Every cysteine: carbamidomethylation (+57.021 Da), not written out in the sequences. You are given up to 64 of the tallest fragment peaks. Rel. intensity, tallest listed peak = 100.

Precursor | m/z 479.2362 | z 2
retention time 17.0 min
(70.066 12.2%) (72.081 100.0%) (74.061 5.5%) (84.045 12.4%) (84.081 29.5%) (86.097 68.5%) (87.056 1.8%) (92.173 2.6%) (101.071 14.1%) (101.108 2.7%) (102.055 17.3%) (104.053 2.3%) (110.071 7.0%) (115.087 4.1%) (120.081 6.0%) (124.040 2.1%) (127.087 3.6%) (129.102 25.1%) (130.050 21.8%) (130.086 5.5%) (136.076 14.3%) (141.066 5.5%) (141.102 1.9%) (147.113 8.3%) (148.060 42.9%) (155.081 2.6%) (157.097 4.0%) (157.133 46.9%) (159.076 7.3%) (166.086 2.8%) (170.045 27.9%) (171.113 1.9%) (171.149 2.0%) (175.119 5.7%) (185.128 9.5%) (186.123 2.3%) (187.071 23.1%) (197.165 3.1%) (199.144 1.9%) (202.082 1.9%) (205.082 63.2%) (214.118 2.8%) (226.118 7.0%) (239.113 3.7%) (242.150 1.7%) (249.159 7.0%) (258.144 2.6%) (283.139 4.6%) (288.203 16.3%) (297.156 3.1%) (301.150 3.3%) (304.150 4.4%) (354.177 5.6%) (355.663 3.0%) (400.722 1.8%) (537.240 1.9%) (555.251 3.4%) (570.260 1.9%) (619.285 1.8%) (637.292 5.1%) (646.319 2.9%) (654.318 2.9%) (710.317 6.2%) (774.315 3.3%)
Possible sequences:
1. GPQASNVVGE [firm, 99%]
Mods: none | Elemental formula: C39H64N12O16 | Monoisotopic mass: 956.4563 Da | Precursor error: +1.6 ppm | Intensity explained: 57% | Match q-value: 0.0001
Peak identities: imm(V) at 72.081, y2 at 205.082, y1 at 148.060, internal-VG-28 at 129.102, y2-18 at 187.071, y1-18 at 130.050, imm(E) at 102.055, imm(Q) at 101.071, imm(E-18) at 84.045, imm(P) at 70.066, internal-AS at 159.076, internal-PQ at 226.118, b4 at 354.177, internal-AS-18 at 141.066, b7-17 at 637.292, b3 at 283.139, y3 at 304.150, internal-VG at 157.097, a2 at 127.087, b6 at 555.251, internal-SNV at 301.150, internal-PQA at 297.156, b7 at 654.318, internal-NV at 214.118, b2 at 155.081, internal-NV-28 at 186.123, internal-VV-28 at 171.149, internal-SN at 202.082, internal-VV at 199.144, b6-18 at 537.240, imm(N) at 87.056

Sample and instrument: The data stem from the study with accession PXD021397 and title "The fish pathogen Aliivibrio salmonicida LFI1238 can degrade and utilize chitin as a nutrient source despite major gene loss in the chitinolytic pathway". Source organism: Aliivibrio salmonicida LFI1238. The sample: strain: LFI1238; medium: minimal medium with 1% beta-chitin as sole carbon source; time: mid-exponential phase. The sample was digested using trypsin. Precursors were fragmented using HCD; instrument: Q Exactive.